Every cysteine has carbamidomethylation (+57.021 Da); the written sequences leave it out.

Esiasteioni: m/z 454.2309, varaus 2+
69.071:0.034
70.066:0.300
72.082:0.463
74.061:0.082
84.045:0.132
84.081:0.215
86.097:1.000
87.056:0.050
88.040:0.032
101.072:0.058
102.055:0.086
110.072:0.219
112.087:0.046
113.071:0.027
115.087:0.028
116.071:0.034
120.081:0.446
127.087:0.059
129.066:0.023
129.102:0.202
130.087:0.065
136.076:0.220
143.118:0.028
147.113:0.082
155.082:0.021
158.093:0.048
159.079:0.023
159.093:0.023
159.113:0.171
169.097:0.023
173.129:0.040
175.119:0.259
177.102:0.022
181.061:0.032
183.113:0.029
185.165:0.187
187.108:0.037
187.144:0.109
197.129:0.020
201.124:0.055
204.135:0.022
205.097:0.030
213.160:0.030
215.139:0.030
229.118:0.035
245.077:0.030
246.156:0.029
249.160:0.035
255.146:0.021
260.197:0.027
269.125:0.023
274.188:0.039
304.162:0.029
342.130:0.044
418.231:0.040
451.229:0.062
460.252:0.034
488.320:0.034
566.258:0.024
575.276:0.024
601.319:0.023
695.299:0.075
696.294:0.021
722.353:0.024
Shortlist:
* LVEDFER (firm)
Modifications: none | Molecular formula: C40H62N10O14 | Monoisotopic mass: 906.4447 Da | Precursor mass error: +2.8 ppm | Share of listed intensity explained: 52% | Bond coverage: 5 of 6 | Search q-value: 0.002 | Stretches of unproven order: L1-V2
Peaks accounted for: Imm-L/I = 86.10, Imm-V = 72.08, Imm-F = 120.08, y1 = 175.12, a2 = 185.17, Imm-E-H2O = 84.05, Imm-E = 102.06, y5 = 695.30, y3 = 451.23, internal-VE-CO = 201.12, y1-NH3 = 158.09, Imm-R-NH3 = 112.09, internal-VE = 229.12, Imm-D = 88.04, internal-ED = 245.08, b2 = 213.16, y2 = 304.16, y4 = 566.26

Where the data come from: Digestion protease: trypsin. Fragmentation type: HCD.